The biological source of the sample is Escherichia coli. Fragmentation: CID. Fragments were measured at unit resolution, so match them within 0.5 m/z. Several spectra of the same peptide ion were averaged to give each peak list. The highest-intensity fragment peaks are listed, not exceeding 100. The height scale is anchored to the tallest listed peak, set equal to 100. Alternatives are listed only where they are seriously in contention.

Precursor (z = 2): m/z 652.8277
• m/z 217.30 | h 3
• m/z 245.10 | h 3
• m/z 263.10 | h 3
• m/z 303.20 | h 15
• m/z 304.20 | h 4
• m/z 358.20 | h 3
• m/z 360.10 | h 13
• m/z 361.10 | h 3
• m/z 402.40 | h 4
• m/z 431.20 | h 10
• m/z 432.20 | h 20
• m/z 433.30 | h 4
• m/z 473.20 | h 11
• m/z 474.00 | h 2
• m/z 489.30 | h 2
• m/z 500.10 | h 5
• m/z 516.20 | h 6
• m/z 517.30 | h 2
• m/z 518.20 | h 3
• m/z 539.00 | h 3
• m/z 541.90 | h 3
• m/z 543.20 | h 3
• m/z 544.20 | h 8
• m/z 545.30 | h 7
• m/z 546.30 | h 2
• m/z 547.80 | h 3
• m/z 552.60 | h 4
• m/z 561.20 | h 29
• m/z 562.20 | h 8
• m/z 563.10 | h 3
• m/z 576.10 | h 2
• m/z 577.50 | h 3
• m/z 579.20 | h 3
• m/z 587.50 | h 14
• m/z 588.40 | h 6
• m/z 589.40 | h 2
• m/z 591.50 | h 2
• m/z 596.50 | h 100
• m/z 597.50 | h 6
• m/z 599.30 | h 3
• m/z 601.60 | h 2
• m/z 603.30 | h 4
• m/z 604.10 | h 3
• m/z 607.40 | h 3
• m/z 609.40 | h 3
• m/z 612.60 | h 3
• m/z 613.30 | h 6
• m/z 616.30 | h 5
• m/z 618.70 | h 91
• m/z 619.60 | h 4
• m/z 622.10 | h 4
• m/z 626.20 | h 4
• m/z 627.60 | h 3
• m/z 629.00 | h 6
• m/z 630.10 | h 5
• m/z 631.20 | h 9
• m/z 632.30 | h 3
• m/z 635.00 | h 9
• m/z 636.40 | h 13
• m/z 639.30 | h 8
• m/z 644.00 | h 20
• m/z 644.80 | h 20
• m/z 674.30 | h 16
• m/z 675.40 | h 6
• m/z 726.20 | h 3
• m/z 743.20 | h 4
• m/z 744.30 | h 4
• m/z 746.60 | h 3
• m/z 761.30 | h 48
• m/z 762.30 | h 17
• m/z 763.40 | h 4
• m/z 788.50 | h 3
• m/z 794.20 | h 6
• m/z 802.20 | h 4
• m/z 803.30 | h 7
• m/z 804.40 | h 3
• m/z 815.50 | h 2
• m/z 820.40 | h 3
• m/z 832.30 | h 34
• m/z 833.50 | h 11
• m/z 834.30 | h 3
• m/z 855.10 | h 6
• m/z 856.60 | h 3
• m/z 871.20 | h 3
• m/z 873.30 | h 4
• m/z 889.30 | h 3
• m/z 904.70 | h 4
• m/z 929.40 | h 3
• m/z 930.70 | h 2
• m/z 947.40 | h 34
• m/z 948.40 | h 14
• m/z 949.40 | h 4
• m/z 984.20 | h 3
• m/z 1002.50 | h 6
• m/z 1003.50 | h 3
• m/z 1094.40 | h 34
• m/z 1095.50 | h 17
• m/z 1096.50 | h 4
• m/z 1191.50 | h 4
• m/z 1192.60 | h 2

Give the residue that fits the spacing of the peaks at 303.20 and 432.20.
Observed 129.00, residue mass 129.04, matched to glutamate (E).

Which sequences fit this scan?
#1 LPFDASIEEQR (99%)

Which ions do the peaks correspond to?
{"596.50": "y10^2", "761.30": "y6", "832.30": "y7", "1094.40": "y9", "947.40": "y8", "561.20": "y4", "644.00": "parent-H2O^2", "432.20": "y3", "762.30": "y6 M+1", "1095.50": "y9 M+1", "674.30": "y5", "303.20": "y2", "948.40": "y8 M+1", "473.20": "b4", "631.20": "b6", "544.20": "b5", "562.20": "y4 M+1", "1002.50": "b9", "613.30": "b6-H2O", "675.40": "y5 M+1", "603.30": "a6", "1191.50": "y10", "873.30": "b8", "433.30": "y3 M+1", "929.40": "y8-H2O", "632.30": "b6 M+1", "358.20": "b3", "543.20": "y4-H2O", "1003.50": "b9 M+1", "1192.60": "y10 M+1"}

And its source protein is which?
HTH-type transcriptional repressor CytR (cytR, P0ACN7), residues 134 to 144.